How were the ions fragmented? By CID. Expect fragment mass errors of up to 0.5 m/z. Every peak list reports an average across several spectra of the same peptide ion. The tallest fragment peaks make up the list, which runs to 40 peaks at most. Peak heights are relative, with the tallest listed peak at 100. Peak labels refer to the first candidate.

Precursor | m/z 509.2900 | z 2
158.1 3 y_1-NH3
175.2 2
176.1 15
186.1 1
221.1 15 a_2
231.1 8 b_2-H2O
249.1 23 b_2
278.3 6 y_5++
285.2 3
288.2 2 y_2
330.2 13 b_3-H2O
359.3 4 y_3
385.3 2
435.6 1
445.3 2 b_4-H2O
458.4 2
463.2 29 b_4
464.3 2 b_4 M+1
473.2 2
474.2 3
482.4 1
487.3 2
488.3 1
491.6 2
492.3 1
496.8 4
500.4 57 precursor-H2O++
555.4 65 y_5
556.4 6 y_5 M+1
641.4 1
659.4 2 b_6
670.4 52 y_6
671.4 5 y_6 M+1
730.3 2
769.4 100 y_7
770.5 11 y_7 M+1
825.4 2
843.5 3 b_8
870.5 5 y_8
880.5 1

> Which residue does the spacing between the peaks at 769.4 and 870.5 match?
Subtraction gives 101.1, which matches the residue mass of threonine (T) (101.0).

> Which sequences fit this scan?
FTVDPVALR [99%]